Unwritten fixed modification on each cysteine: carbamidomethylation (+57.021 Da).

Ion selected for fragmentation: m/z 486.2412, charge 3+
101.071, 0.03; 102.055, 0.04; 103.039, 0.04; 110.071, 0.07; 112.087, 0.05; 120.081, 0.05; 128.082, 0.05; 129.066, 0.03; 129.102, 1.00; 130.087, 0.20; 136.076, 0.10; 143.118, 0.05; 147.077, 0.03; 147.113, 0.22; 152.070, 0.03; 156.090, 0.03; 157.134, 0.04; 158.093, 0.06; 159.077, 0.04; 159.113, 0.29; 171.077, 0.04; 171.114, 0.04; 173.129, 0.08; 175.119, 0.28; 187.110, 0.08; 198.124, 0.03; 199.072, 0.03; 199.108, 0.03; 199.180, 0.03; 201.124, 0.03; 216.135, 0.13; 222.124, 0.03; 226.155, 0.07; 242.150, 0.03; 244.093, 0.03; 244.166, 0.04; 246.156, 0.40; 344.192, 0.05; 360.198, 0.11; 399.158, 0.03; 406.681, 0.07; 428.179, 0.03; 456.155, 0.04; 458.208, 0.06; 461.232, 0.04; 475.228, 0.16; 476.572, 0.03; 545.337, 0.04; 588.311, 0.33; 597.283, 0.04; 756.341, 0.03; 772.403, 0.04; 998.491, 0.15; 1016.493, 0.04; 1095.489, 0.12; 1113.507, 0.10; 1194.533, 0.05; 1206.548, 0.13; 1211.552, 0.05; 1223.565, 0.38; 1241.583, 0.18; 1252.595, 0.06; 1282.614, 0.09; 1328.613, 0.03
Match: SKQDASPKPYAVK with a calcium ion in place of two protons (+37.947 Da); the site is not settled
Chance of being right: 25%
Measured neutral mass: 1455.702 Da
Marked peaks: y1-H2O+ = 129.102; y11-H2O+ = 1223.565; y3++ = 159.113; y1+ = 147.113; y1-NH3+ = 130.087; y11+ = 1241.583; b2+ = 216.135; Imm-Y = 136.076; b11+ = 1211.552; b3+ = 344.192; b2-H2O+ = 198.124; Imm-Q = 101.071; b2-NH3+ = 199.108

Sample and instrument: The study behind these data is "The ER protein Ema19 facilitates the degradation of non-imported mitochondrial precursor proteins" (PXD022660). Species in the dataset: Chlamydomonas reinhardtii and Saccharomyces cerevisiae. Conditions of this sample: material: cell lysate; medium: full medium with 2% glucose; extract: GFP-Trap co-immunoprecipitation, on-bead tryptic digest. enzyme=trypsin. The mass spectrometer used for acquisition was Q Exactive HF. Note that fragments of known charge are reported as if singly charged.